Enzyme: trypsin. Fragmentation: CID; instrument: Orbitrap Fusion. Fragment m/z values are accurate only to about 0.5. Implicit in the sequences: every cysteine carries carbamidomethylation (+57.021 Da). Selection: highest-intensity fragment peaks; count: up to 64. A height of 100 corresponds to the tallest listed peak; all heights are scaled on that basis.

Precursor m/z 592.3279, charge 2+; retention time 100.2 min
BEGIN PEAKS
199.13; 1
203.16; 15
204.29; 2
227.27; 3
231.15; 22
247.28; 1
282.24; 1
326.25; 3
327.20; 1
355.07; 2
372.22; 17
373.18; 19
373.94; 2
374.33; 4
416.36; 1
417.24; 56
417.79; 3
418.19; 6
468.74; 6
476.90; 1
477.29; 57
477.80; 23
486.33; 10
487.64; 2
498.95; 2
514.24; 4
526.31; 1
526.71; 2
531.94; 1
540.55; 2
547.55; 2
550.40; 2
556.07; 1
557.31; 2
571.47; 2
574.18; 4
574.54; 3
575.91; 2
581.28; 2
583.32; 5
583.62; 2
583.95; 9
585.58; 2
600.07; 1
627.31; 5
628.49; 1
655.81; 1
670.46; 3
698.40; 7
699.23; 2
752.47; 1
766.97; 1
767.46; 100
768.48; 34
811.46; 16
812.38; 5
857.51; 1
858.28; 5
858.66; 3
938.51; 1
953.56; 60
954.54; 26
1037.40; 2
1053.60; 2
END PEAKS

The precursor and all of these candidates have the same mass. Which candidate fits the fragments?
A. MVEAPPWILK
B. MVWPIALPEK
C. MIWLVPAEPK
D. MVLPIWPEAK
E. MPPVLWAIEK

Candidate B.

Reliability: 0.99
Marked peaks:
203.16 → a2
231.15 → b2
373.18 → y3
417.24 → b3
477.29 → y8++
486.33 → y4
514.24 → b4
557.31 → y5
583.32 → precursor-H2O++
627.31 → b5
628.49 → b5 isotope
670.46 → y6
698.40 → b6
699.23 → b6 isotope
767.46 → y7
768.48 → y7 isotope
811.46 → b7
812.38 → b7 isotope
953.56 → y8
954.54 → y8 isotope